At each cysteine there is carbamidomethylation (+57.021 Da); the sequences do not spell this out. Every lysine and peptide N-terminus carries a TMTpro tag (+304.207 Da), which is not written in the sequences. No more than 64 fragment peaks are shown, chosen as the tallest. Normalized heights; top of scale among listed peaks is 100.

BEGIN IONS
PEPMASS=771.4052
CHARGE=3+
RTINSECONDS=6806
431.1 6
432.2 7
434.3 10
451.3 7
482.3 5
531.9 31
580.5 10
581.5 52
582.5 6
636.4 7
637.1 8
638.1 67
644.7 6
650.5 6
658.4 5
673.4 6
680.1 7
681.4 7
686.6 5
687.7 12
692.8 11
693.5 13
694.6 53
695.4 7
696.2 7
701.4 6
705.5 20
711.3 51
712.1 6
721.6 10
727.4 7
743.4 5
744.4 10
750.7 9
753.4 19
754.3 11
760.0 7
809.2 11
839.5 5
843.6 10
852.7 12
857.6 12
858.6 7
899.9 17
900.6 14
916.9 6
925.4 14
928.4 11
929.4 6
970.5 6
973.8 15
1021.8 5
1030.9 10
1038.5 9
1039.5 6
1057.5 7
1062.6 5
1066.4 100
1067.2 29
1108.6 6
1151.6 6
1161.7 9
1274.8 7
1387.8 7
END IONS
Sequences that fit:
- EPGLFDVVIINDSLDQAY, probability 90%
Mods: only the fixed ones
Formula: C99[13C]7H163N21[15N]2O34
Precursor error: +1.3 ppm
Share of listed intensity explained: 48%
Backbone bonds with an ion: 10 of 17
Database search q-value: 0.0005
Organism: Homo sapiens
Observed mass: 2311.194 Da
Cleavage: one end was not made by the enzyme
Residues whose order the peaks leave open: P2-L4, F5-V7, N11-D12, L14-Q16
Peak labels: {"434.3": "b1", "531.9": "b7++", "581.5": "b8++", "638.1": "b9++", "694.6": "b10++", "701.4": "b4", "809.2": "b12++", "843.6": "b13-H2O++", "852.7": "b13++", "925.4": "y8", "1030.9": "b16++", "1038.5": "y9", "1039.5": "y9 isotope", "1062.6": "b7", "1066.4": "b17++", "1151.6": "y10", "1161.7": "b8", "1274.8": "b9", "1387.8": "b10"}

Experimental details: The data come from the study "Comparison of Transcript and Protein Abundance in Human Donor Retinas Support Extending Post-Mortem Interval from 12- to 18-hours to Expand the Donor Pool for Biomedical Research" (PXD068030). organism=Homo sapiens. Conditions of this sample: material: retina (macular punch inferior to fovea); mixed in multiplex: post-mortem interval 12 h and 18 h, 7 donors; fraction: high pH fraction 22% acetonitrile. Digest: trypsin. How were the spectra acquired? On Orbitrap Eclipse, using CID. The fragment scans are low resolution (about ±0.5 m/z).